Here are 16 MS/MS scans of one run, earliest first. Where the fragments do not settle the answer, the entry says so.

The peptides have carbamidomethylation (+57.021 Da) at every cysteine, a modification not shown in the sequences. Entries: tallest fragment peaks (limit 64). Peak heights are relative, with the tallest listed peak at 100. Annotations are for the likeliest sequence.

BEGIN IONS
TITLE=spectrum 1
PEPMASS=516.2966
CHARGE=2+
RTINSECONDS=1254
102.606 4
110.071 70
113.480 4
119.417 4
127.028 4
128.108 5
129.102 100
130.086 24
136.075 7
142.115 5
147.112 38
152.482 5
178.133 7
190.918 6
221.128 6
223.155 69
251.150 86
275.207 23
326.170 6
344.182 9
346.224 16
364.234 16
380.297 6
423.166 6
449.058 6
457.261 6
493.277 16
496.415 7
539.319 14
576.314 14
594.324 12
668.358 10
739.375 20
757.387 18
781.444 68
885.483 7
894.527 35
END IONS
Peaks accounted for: 110.071 Imm-H; 129.102 y1-H2O; 130.086 y1-NH3; 136.075 Imm-Y; 147.112 y1; 223.155 a2; 251.150 b2; 275.207 y2; 326.170 y5-NH3²⁺; 344.182 internal-IET; 346.224 b3-H2O; 364.234 b3; 493.277 b4; 539.319 y4; 576.314 b5-H2O; 594.324 b5; 668.358 y5; 739.375 b6-H2O; 757.387 b6; 781.444 y6; 885.483 b7; 894.527 y7
Likeliest peptide: HLIETYKK
Match confidence: confident, 99%
Cleavages seen: 7 of 7 | Species: Flavobacterium johnsoniae | Neutral mass: 1030.579 Da

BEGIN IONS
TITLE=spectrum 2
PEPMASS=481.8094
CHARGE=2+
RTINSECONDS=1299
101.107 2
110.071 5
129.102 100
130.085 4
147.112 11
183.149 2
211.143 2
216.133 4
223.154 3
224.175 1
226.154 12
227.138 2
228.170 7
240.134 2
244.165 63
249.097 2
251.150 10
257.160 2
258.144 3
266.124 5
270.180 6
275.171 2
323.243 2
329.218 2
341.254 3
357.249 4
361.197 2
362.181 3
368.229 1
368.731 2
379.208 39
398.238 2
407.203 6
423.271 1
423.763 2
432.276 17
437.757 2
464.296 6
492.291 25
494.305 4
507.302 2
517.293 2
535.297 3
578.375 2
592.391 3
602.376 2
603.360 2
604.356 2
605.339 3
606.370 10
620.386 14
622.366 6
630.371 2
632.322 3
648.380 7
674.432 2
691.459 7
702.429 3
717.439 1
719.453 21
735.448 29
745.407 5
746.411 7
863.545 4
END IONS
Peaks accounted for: 101.107 Imm-K; 110.071 Imm-H; 129.102 y1-H2O; 130.085 y1-NH3; 147.112 y1; 211.143 b2-NH3; 223.154 internal-HI-CO; 226.154 b4-H2O²⁺; 227.138 y2-NH3; 228.170 b2; 244.165 y2; 251.150 internal-HI; 266.124 internal-QH; 323.243 b3-H2O; 341.254 b3; 357.249 y3; 368.229 y6²⁺; 379.208 internal-LQH; 423.763 y7-NH3²⁺; 432.276 y7²⁺; 492.291 internal-LQHI; 494.305 y4; 507.302 internal-KLQH; 578.375 a5; 605.339 y5-NH3; 606.370 b5; 622.366 y5; 691.459 a6; 702.429 b6-NH3; 719.453 b6; 735.448 y6; 863.545 y7
Likeliest peptide: VKLQHIPK
Match confidence: confident, 99%
Cleavages seen: 7 of 7 | Species: Flavobacterium johnsoniae | Neutral mass: 961.604 Da
Probably mixed in: SKIDLEQK (2+), giving 216.133 b2; 275.171 y2; 329.218 b3; 517.293 y4; 632.322 y5; 745.407 y6

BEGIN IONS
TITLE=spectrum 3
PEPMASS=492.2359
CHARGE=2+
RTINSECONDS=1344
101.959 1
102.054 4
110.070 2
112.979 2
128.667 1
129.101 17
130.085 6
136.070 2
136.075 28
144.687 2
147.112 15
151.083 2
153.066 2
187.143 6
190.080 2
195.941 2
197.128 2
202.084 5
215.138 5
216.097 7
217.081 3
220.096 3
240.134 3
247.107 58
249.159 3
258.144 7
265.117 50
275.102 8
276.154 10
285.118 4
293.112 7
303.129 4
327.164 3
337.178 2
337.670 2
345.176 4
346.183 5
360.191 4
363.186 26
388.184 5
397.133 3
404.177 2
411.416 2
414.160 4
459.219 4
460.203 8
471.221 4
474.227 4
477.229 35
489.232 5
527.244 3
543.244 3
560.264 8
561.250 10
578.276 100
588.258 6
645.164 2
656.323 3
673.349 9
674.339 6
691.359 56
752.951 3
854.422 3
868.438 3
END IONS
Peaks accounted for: 102.054 a1; 129.101 y1-H2O; 130.085 y1-NH3; 136.075 Imm-Y; 147.112 y1; 187.143 internal-LT-CO; 197.128 internal-LT-H2O; 215.138 internal-LT; 216.097 internal-TN; 217.081 internal-SE; 258.144 y2-H2O; 265.117 a2; 275.102 b2-H2O; 276.154 y2; 285.118 internal-TNS-H2O; 293.112 b2; 303.129 internal-TNS; 337.178 y6-H2O²⁺; 337.670 y6-NH3²⁺; 345.176 y3-H2O; 346.183 y6²⁺; 363.186 y3; 388.184 b3-H2O; 459.219 y4-H2O; 460.203 y4-NH3; 477.229 y4; 489.232 b4-H2O; 560.264 y5-H2O; 561.250 y5-NH3; 578.276 y5; 673.349 y6-H2O; 674.339 y6-NH3; 691.359 y6; 854.422 y7
Likeliest peptide: EYLTNSEK
Match confidence: confident, 99%
Cleavages seen: 7 of 7 | Species: Flavobacterium johnsoniae | Neutral mass: 982.457 Da

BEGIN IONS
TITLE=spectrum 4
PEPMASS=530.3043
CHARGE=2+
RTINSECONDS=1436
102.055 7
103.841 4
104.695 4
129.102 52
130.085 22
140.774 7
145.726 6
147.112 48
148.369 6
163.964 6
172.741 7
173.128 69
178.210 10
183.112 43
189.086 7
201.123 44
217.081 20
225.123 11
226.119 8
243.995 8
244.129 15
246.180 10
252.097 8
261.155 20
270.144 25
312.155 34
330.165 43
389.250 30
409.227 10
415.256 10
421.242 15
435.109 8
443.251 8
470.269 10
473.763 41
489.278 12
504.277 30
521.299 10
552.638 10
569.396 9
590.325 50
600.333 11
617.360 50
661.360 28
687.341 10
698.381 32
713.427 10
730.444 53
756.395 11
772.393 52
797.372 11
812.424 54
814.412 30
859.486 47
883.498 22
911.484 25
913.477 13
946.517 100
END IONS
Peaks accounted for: 102.055 Imm-E; 129.102 y1-H2O; 130.085 y1-NH3; 147.112 y1; 173.128 a2; 183.112 b2-H2O; 189.086 internal-SE-CO; 201.123 b2; 217.081 internal-SE; 244.129 y2-NH3; 261.155 y2; 312.155 b3-H2O; 330.165 b3; 389.250 y3; 415.256 a4; 421.242 y7-H2O²⁺; 443.251 b4; 473.763 y8²⁺; 504.277 y4; 521.299 prec-H2O²⁺; 600.333 y5-NH3; 617.360 y5; 730.444 y6; 859.486 y7; 946.517 y8
Likeliest peptide: ISELLDKNK
Match confidence: confident, 99%
Cleavages seen: 8 of 8 | Species: Flavobacterium johnsoniae | Neutral mass: 1058.594 Da

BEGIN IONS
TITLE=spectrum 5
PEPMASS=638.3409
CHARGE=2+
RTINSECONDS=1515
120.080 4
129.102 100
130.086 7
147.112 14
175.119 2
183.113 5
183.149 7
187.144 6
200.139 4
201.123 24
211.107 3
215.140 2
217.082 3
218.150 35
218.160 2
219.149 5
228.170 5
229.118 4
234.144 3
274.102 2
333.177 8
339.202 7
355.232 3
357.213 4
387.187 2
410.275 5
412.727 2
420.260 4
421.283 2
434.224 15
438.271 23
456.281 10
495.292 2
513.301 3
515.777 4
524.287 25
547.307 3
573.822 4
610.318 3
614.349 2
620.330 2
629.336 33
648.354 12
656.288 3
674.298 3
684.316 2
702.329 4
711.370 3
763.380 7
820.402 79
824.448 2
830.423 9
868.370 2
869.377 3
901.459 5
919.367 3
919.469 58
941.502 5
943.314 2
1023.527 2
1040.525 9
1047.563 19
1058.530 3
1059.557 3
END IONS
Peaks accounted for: 129.102 y1-H2O; 130.086 y1-NH3; 147.112 y1; 187.144 internal-TI-CO; 200.139 y2-H2O; 201.123 a2; 211.107 b2-H2O; 215.140 internal-TI; 217.082 internal-DT; 218.150 y2; 228.170 internal-VK; 229.118 b2; 274.102 internal-GDT; 333.177 y3; 339.202 b3-H2O; 357.213 b3; 387.187 internal-GDTI; 412.727 b8-H2O²⁺; 434.224 y4; 438.271 b4-H2O; 456.281 b4; 495.292 b5-H2O; 513.301 b5; 515.777 y10-NH3²⁺; 524.287 y10²⁺; 547.307 y5; 573.822 y11²⁺; 610.318 b6-H2O; 629.336 prec-H2O²⁺; 648.354 y6; 711.370 b7-H2O; 763.380 y7; 820.402 y8; 824.448 b8-H2O; 901.459 y9-H2O; 919.469 y9; 1040.525 b10-H2O; 1047.563 y10; 1058.530 b10
Likeliest peptide: EVKVGDTITDAK
Match confidence: confident, 99%
Cleavages seen: 11 of 11 | Species: Flavobacterium johnsoniae | Neutral mass: 1274.667 Da

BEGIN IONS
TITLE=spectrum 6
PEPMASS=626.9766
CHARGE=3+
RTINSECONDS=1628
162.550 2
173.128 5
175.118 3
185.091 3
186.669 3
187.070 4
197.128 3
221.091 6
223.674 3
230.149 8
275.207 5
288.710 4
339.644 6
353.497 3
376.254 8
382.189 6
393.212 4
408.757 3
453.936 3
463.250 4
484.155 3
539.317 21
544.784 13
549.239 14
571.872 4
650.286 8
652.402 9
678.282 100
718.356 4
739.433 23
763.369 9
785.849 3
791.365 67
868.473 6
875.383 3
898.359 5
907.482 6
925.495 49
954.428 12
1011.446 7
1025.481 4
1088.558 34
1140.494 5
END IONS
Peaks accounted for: 393.212 internal-YKT; 463.250 y8²⁺; 544.784 y9²⁺; 763.369 a6; 791.365 b6; 907.482 y8-H2O; 925.495 y8; 954.428 b7; 1088.558 y9
Likeliest peptide: ERDINYYKTYSIEGK
Match confidence: tentative, 60%
Neutral mass: 1877.908 Da

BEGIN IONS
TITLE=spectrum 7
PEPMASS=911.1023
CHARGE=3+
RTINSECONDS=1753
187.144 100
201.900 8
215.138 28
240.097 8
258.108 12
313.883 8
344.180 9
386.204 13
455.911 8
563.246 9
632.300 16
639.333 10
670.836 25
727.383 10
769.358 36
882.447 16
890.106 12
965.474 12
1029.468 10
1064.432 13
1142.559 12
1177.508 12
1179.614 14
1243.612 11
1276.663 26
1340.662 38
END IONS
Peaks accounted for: 187.144 a2; 215.138 b2; 240.097 internal-EQ-H2O; 258.108 internal-EQ; 344.180 b3; 386.204 y3-NH3; 632.300 y5; 670.836 y11²⁺; 727.383 y12²⁺; 769.358 y6; 882.447 y7; 965.474 y8-CH4SO; 1029.468 y8; 1142.559 y9; 1179.614 y10-CH4SO; 1243.612 y10; 1276.663 y11-CH4SO; 1340.662 y11
Likeliest peptide: TIEQSNKTM(ox)NDLPTLM(ox)LHNDQQK
Match confidence: fairly confident, 90%
Cleavages seen: 10 of 22 | Species: Flavobacterium johnsoniae | Neutral mass: 2730.285 Da

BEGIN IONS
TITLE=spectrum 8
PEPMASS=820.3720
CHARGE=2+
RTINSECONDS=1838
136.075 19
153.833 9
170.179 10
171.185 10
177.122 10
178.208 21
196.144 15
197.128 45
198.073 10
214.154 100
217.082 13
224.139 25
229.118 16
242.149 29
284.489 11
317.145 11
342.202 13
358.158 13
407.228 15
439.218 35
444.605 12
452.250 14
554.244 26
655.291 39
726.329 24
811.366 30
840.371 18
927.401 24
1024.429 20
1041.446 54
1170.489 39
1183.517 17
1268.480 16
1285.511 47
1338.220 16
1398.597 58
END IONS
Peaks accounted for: 136.075 Imm-Y; 214.154 a2; 217.082 internal-TD; 224.139 b2-H2O; 229.118 internal-LD; 242.149 b2; 342.202 internal-LLD; 358.158 internal-LDE; 439.218 y3; 452.250 b4-H2O; 554.244 y4; 655.291 y5; 726.329 y6; 811.366 prec-H2O²⁺; 840.371 y7; 927.401 y8; 1041.446 y9; 1170.489 y10; 1183.517 b11-H2O; 1268.480 y11-NH3; 1285.511 y11; 1398.597 y12
Likeliest peptide: QLLDENSNATDYEK
Match confidence: confident, 99%
Cleavages seen: 10 of 13 | Species: Flavobacterium johnsoniae | Neutral mass: 1638.729 Da

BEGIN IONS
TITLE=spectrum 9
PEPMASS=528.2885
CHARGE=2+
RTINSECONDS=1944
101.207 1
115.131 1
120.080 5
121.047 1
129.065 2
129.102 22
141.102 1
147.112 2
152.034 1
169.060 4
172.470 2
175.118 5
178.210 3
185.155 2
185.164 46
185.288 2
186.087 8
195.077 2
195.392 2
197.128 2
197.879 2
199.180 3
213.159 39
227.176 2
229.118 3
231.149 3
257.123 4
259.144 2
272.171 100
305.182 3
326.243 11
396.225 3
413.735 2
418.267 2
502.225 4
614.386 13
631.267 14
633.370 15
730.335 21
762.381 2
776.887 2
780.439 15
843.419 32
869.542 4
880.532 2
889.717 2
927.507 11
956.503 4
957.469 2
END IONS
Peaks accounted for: 175.118 y1; 185.164 a2; 199.180 internal-LL-CO; 213.159 b2; 227.176 internal-LL; 229.118 internal-VE; 272.171 y2; 326.243 b3; 502.225 y4; 631.267 y5; 730.335 y6; 843.419 y7; 956.503 y8
Likeliest peptide: VLLVEDDPR
Match confidence: confident, 99%
Cleavages seen: 7 of 8 | Species: Flavobacterium johnsoniae | Neutral mass: 1054.562 Da

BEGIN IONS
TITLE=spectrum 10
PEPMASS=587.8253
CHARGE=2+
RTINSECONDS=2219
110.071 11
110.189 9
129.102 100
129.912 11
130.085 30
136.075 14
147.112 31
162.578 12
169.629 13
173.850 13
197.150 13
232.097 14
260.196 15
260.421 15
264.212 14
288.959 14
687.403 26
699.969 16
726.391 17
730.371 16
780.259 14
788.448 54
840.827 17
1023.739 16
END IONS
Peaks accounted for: 129.102 y1-H2O; 130.085 y1-NH3; 147.112 y1; 260.196 y2; 687.403 y6; 730.371 b6; 788.448 y7
Likeliest peptide: (pyro)-QFKTELANLK
Match confidence: confident, 99%
Cleavages seen: 5 of 9 | Species: Flavobacterium johnsoniae | Neutral mass: 1173.636 Da

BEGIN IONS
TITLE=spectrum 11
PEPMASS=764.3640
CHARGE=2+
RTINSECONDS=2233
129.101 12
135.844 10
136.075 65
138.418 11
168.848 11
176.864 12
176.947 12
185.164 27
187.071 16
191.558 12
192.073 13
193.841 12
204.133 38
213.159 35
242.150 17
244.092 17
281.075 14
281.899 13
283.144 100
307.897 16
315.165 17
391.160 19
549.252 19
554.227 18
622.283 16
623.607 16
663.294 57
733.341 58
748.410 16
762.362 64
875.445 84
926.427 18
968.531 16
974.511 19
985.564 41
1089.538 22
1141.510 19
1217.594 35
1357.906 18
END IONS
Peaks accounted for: 129.101 y1-H2O; 136.075 Imm-Y; 185.164 internal-VL-CO; 187.071 internal-EG; 204.133 y2; 213.159 internal-VL; 244.092 internal-QD; 283.144 a2; 315.165 y3-H2O; 391.160 internal-FQD; 549.252 y5; 554.227 b4; 663.294 y6; 762.362 y7; 875.445 y8; 974.511 y9; 1089.538 y10; 1217.594 y11
Likeliest peptide: YFQDVLVNSEEGK
Match confidence: confident, 99%
Cleavages seen: 8 of 12 | Species: Flavobacterium johnsoniae | Neutral mass: 1526.713 Da

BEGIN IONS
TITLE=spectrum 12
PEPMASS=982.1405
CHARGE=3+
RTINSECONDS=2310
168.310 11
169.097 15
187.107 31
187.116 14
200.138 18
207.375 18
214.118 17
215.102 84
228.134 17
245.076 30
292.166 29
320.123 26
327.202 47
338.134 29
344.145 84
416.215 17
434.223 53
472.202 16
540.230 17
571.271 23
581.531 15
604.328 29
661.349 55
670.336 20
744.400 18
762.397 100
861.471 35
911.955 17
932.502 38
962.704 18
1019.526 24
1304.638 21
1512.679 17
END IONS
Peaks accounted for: 187.107 a2; 200.138 internal-NL-CO; 214.118 internal-VN; 215.102 b2; 228.134 internal-NL; 245.076 internal-DE; 292.166 internal-YK; 320.123 internal-SSY-H2O; 327.202 internal-VNL; 338.134 internal-SSY; 344.145 b3; 416.215 y4-H2O; 434.223 y4; 540.230 b5-NH3; 604.328 y6; 661.349 y7; 670.336 b6; 762.397 y8; 861.471 y9; 932.502 y10; 1019.526 y11; 1304.638 y14
Likeliest peptide: VDEVNLVSSYYKQDGNNSAVTGGIGTEK
Match confidence: fairly confident, 90%
Cleavages seen: 11 of 27 | Species: Flavobacterium johnsoniae | Neutral mass: 2943.400 Da

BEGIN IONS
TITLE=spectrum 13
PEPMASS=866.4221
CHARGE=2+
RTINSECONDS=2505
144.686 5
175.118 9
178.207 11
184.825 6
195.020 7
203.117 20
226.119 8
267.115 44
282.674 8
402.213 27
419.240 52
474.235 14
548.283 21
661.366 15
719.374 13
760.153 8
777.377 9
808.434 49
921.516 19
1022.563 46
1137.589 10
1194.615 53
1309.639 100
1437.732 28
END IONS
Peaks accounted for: 175.118 y1; 267.115 a2; 402.213 y3-NH3; 419.240 y3; 474.235 b4-CH4SO; 548.283 y4; 661.366 y5; 719.374 y12²⁺; 808.434 y6; 921.516 y7; 1022.563 y8; 1137.589 y9; 1194.615 y10; 1309.639 y11; 1437.732 y12
Likeliest peptide: M(ox)FKDGDTIFIEPFR
Match confidence: confident, 99%
Cleavages seen: 11 of 13 | Species: Flavobacterium johnsoniae | Neutral mass: 1730.830 Da

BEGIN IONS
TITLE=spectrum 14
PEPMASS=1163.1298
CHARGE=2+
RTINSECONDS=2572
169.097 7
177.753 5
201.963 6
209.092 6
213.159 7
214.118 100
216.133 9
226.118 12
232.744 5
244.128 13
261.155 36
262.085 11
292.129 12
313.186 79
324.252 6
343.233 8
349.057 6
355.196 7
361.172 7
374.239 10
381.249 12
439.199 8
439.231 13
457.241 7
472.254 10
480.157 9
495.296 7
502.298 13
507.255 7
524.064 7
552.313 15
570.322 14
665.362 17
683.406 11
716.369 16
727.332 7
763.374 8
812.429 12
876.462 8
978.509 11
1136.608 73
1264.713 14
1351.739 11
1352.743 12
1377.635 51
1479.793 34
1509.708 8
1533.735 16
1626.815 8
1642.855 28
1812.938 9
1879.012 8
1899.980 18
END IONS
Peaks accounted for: 213.159 internal-VI; 214.118 b2; 216.133 internal-SK; 244.128 y2-NH3; 261.155 y2; 292.129 internal-YQ; 313.186 b3; 374.239 y3; 439.199 internal-FYQ; 472.254 internal-PNLF; 495.296 b5-H2O; 502.298 y4; 552.313 b6-H2O; 570.322 b6; 665.362 y5; 683.406 b7; 763.374 internal-PNLFYQ; 812.429 y6; 1136.608 y9; 1264.713 y10; 1351.739 y11; 1352.743 y11 13C; 1479.793 y13; 1642.855 y14; 1899.980 y17
Likeliest peptide: VNVISGIYGASKPNLFYQINK
Match confidence: confident, 99%
Cleavages seen: 14 of 20 | Species: Flavobacterium johnsoniae | Neutral mass: 2324.245 Da
Probably mixed in: M(ox)NAM(ox)ISLGVPYSAQDVENAQR (2+), giving 262.085 b2; 480.157 b4; 716.369 y6; 1377.635 y12; 1533.735 y14

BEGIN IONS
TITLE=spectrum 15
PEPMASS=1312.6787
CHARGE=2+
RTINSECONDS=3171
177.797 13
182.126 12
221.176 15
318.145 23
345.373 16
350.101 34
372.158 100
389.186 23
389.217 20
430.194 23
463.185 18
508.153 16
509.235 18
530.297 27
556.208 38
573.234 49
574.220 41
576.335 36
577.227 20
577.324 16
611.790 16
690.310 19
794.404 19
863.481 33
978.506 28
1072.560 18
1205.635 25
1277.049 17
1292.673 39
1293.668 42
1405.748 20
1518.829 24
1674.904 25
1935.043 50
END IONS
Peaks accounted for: 318.145 internal-PYG; 350.101 internal-M(ox)SD; 372.158 b3-NH3; 389.186 b3; 463.185 internal-LM(ox)SD; 530.297 internal-PYGVL; 573.234 b5-H2O; 574.220 b5-NH3; 576.335 y6; 690.310 b6; 863.481 y9; 978.506 y10; 1205.635 y13; 1292.673 y14; 1293.668 y14 13C; 1405.748 y15; 1518.829 y16; 1674.904 y18; 1935.043 y20
Likeliest peptide: QLM(ox)SDVPYGVLLSGGLDSSITSAVAK
Match confidence: fairly confident, 90%
Cleavages seen: 10 of 25 | Species: Flavobacterium johnsoniae | Neutral mass: 2623.343 Da

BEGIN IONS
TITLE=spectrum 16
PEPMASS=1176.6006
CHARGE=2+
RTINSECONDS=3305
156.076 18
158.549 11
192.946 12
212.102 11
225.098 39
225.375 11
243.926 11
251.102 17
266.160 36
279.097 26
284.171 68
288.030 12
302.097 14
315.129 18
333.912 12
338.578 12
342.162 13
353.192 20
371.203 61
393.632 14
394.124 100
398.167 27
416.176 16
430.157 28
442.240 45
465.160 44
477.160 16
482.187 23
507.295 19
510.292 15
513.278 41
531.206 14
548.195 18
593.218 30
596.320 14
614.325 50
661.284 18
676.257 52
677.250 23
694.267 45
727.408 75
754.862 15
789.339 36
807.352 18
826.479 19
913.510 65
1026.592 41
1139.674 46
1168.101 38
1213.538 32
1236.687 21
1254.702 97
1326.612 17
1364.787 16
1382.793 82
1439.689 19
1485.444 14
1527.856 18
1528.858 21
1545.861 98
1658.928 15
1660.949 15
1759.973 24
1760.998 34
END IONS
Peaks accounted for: 225.098 internal-SH; 251.102 a2; 266.160 y2-H2O; 279.097 b2; 284.171 y2; 302.097 internal-DDA; 315.129 internal-DAQ; 353.192 y3-H2O; 371.203 y3; 394.124 b3; 416.176 internal-DAQT; 430.157 internal-DDAQ; 442.240 y4; 465.160 b4; 513.278 y5; 593.218 b5; 614.325 y6; 676.257 b6-H2O; 694.267 b6; 727.408 y7; 754.862 b13-H2O²⁺; 789.339 b7-H2O; 807.352 b7; 826.479 y8; 913.510 y9; 1026.592 y10; 1139.674 y11; 1168.101 prec-NH3²⁺; 1213.538 b10; 1236.687 y12-H2O; 1254.702 y12; 1326.612 b11; 1364.787 y13-H2O; 1382.793 y13; 1527.856 y14-H2O; 1528.858 y14-H2O 13C; 1545.861 y14
Likeliest peptide: YDDAQTIYKDLLSVLTAASHK
Match confidence: confident, 99%
Cleavages seen: 18 of 20 | Species: Flavobacterium johnsoniae | Neutral mass: 2351.187 Da

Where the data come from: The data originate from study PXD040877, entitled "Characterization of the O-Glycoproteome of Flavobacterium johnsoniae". The biological source of the sample is Flavobacterium johnsoniae UW101. Experimental condition: strain: UW101; extract: SDS-PAGE gel bands, trypsin digest. The proteins underwent trypsin digestion. The peptides were measured on Orbitrap Fusion Lumos.